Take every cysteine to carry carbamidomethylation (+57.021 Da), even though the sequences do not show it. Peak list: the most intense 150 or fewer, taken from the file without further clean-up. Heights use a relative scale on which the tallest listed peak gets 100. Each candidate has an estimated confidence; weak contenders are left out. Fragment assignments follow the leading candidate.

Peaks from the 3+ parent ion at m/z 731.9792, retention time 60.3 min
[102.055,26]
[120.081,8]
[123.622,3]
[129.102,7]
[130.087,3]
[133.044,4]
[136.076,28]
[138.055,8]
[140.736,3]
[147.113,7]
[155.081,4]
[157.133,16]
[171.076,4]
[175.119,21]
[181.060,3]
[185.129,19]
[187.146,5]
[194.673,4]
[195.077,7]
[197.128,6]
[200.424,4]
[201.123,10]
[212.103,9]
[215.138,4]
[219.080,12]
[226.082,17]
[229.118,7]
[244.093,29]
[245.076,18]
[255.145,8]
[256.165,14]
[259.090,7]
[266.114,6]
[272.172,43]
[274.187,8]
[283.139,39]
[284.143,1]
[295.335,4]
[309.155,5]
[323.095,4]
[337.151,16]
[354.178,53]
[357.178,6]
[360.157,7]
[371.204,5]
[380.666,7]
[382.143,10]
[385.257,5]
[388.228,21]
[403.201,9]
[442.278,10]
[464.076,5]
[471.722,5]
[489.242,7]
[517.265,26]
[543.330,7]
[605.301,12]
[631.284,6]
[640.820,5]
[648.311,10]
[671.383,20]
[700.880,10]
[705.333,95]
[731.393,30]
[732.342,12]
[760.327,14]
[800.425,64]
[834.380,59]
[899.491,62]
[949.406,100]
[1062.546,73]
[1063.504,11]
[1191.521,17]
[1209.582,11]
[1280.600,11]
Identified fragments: 102.06 is immonium E, 136.08 is immonium Y, 155.08 is b1, 175.12 is y1, 195.08 is b2-NH3, 201.12 is LD-CO internal, 212.10 is b2, 226.08 is NE-H2O internal, 229.12 is LD internal, 244.09 is NE internal, 245.08 is DE internal, 255.15 is a3, 259.09 is EE internal, 266.11 is b3-NH3, 274.19 is y2, 283.14 is b3, 284.14 is b3 13C, 337.15 is b4-NH3, 354.18 is b4, 371.20 is y3-NH3, 388.23 is y3, 517.27 is y4, 631.28 is b6, 648.31 is y5, 705.33 is y6, 760.33 is b7, 834.38 is y7, 949.41 is y8, 1191.52 is y10
Proposed peptides:
1. [Delta:H(2)C(2)]-QGAAYNENEELDEGMENVR 90%
PTMs: an acetaldehyde adduct on the N-terminus | Intensity explained: 53% | Cleavages seen: 15 of 18 | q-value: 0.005 | Protein match: Cytosol aminopeptidase (loopin-1, Q7K2S9) | Species: Drosophila melanogaster | Observed mass: 2192.916 Da

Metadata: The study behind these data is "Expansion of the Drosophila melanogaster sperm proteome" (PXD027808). The sample originates from Drosophila melanogaster. Recorded for this sample: strain: w1118; material: sperm from seminal vesicles; time: 7 days old; medium: cornmeal medium. Digested with trypsin. Instrument: Q Exactive.